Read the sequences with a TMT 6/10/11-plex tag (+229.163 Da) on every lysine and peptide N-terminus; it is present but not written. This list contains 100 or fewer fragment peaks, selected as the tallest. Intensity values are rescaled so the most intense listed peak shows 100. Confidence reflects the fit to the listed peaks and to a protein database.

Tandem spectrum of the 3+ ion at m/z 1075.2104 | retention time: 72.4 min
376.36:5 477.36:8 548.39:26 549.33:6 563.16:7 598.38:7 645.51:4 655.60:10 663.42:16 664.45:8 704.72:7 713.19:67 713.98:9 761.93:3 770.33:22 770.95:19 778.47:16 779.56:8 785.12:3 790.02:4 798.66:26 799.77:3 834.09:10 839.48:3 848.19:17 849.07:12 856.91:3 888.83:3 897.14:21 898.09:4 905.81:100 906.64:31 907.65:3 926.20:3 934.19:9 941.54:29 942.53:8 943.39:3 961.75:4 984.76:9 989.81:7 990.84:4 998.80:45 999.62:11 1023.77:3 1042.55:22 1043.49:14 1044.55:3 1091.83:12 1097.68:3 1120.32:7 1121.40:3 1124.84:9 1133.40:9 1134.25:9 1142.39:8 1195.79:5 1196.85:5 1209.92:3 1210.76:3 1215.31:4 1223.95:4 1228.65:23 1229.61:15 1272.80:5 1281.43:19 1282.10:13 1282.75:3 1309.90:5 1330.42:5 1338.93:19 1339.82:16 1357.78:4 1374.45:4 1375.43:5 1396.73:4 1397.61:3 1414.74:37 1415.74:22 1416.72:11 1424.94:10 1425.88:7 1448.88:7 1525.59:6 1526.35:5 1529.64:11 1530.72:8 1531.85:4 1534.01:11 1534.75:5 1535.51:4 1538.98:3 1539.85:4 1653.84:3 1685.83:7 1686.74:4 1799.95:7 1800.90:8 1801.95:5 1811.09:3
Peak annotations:
* 376.36 = y1+
* 477.36 = y2+
* 548.39 = y3+
* 549.33 = y3+ iso1
* 598.38 = b6++
* 645.51 = y4-H2O+
* 655.60 = b7++
* 663.42 = y4+
* 664.45 = y4+ iso1
* 713.19 = b8++
* 778.47 = y5+
* 779.56 = y5+ iso1
* 798.66 = b10++
* 848.19 = b11++
* 905.81 = b12++
* 934.19 = b13++
* 941.54 = y6+
* 942.53 = y6+ iso1
* 961.75 = b4+
* 998.80 = b14++
* 1042.55 = y7+
* 1043.49 = y7+ iso1
* 1091.83 = b15++
* 1124.84 = b5+
* 1133.40 = b16-H2O++
* 1142.39 = b16++
* 1195.79 = b6+
* 1196.85 = b6+ iso1
* 1228.65 = y8+
* 1229.61 = y8+ iso1
* 1281.43 = b18++
* 1309.90 = b7+
* 1338.93 = b19++
* 1357.78 = y9+
* 1396.73 = y10-H2O+
* 1397.61 = y10-H2O+ iso1
* 1414.74 = y10+
* 1415.74 = y10+ iso1
* 1424.94 = b21++ or b8+
* 1529.64 = y11+
* 1530.72 = y11+ iso1
* 1538.98 = b9+
* 1685.83 = y13+
* 1686.74 = y13+ iso1
* 1799.95 = y14+
* 1800.90 = y14+ iso1
Matches: {"VFKQYANDNGVDGEWTYDDATK": "secure"}
Mods: only the fixed ones
Monoisotopic mass: 3222.6078 Da
Precursor error: +0.5 ppm
Matched intensity: 66%
Protein match: Immunoglobulin G-binding protein G (spg, P06654)
Location: 255-276
Taxon: Streptococcus sp.
Precursor neutral mass: 3222.609 Da

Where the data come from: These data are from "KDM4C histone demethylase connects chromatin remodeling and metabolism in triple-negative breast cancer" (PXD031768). Sample species: Homo sapiens. Sample details: extract: KDM4C chromatin immunoprecipitation (RIME). enzyme=trypsin. Setup: LTQ Orbitrap Velos, CID. Low-resolution MS/MS; allow 0.5 m/z on fragment masses.